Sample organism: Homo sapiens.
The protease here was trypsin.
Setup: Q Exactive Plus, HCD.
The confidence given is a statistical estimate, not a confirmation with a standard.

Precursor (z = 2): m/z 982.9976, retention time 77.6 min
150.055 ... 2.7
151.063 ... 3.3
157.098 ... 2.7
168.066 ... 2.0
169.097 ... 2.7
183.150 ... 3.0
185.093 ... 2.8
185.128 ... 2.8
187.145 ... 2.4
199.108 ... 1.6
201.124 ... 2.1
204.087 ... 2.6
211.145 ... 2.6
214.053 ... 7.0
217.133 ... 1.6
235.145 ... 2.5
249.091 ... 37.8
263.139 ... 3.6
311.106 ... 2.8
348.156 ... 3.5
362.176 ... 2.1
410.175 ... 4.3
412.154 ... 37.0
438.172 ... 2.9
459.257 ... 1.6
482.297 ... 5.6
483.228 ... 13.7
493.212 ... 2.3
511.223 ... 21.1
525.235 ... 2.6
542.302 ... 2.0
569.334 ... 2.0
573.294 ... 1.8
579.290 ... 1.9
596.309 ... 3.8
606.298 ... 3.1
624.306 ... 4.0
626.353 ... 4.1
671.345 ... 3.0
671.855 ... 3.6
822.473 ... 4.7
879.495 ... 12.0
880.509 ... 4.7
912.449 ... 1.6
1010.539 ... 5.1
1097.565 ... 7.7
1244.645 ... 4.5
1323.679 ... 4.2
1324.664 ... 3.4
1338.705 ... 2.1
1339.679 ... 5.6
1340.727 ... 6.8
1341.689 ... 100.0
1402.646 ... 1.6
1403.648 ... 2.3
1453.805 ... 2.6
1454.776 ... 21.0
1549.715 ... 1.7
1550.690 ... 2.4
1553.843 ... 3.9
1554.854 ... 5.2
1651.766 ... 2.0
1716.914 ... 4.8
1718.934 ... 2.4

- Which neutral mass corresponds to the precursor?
  In daltons, 1963.981, from (m/z − 1.00728) × 2.

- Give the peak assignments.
  185.128  y1 +R(+10)
482.297  y4 +PLS
569.334  y5 +S
626.353  y6 +G
822.473  y8 +PV
879.495  y9 +G
1010.539  y10 +M
1097.565  y11 +S
1244.645  y12 +F
1341.689  y13 +P
671.345  y13(2+)
1454.776  y14 +L
1553.843  y15 +V
1716.914  y16 +Y
249.091  b2 +TM(ox)
412.154  b3 +Y
511.223  b4 +V
624.306  b5 +L
1323.679  y13-H2O
1324.664  y13-NH3
185.093  b2-CH4SO
348.156  b3-CH4SO
493.212  b4-H2O
606.298  b5-H2O
483.228  a4
596.309  a5
157.098  int VG
183.150  int LP-CO
201.124  int LS
211.145  int LP
235.145  int YV-CO
263.139  int YV
311.106  int M(ox)Y
410.175  int M(ox)YV
1554.854  y15 iso1

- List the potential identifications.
  TM(ox)YVLPFSMGPVGSPLSR(+10), probability 99%

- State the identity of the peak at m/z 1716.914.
  m/z 1716.914 is labelled y16, which refers to the last 16 residues (YVLPFSMGPVGSPLSR), charge 1+.

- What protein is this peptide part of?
  Phosphoenolpyruvate carboxykinase [GTP], mitochondrial (PCK2, Q16822), residues 156 to 173.

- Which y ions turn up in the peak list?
  y1, y4, y5, y6, y8, y9, y10, y11, y12, y13, y14, y15 and y16.